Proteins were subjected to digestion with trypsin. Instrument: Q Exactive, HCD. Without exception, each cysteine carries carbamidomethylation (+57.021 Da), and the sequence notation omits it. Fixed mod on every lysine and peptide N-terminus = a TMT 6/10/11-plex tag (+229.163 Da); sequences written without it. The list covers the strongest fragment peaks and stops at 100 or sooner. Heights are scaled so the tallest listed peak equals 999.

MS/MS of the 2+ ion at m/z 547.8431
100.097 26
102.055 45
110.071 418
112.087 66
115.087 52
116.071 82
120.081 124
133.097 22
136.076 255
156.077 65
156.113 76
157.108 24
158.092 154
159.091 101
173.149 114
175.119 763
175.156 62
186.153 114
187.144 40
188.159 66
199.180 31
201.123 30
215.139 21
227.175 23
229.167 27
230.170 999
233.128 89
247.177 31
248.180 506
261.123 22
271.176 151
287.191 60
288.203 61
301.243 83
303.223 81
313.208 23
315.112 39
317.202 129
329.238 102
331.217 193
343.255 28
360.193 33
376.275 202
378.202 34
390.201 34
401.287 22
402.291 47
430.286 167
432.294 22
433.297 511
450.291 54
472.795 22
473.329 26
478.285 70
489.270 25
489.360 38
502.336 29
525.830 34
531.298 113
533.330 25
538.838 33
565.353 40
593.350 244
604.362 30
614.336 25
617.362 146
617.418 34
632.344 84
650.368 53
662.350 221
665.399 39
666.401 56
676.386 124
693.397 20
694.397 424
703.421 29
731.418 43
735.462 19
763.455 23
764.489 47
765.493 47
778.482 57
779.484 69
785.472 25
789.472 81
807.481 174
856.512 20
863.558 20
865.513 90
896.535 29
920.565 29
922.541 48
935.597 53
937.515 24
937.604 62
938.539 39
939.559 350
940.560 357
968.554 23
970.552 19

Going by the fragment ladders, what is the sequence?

At charge 2+, a precursor m/z of 547.8431 gives a neutral mass of 1093.672 Da.

With water plus a proton (19.018) as the starting point, the y ladder from the C-terminus reads:
y1 175.119: +156.101 = R
y2 288.203: +113.084 = L/I
y3 401.287: +113.084 = L/I
y4 502.336: +101.049 = T
y5 665.399: +163.063 = Y
y6 778.482: +113.083 = L/I
Final y -> MH+: 316.20 = S with the terminal +229.16

b series, reading in from the N-terminus, initial value a proton (1.007):
b1 317.202: +316.195 = S with the terminal +229.16
b2 430.286: +113.084 = L/I
b3 593.350: +163.064 = Y
b4 694.397: +101.047 = T
b5 807.481: +113.084 = L/I
b6 920.565: +113.084 = L/I
(MH+ - H2O) less the final b ion: 156.10 = R

The spectrum is assigned to SLYTIIR, calculated mass 1093.670 Da. Telling L from I takes more than these masses.

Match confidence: 0.99
Explained peaks: [(175.119, "y1 +R"), (288.203, "y2 +I"), (401.287, "y3 +I"), (502.336, "y4 +T"), (665.399, "y5 +Y"), (778.482, "y6 +L"), (317.202, "b1 +S"), (430.286, "b2 +L"), (593.350, "b3 +Y"), (694.397, "b4 +T"), (807.481, "b5 +I"), (920.565, "b6 +I"), (157.108, "y1-H2O"), (158.092, "y1-NH3"), (271.176, "y2-NH3"), (676.386, "b4-H2O"), (789.472, "b5-H2O"), (402.291, "a2"), (565.353, "a3"), (666.401, "a4"), (779.484, "a5"), (538.838, "precursor-H2O 2+"), (360.193, "int LYT-H2O"), (378.202, "int LYT"), (112.087, "R-NH3 immonium"), (136.076, "Y immonium"), (230.170, "cleaved tag")]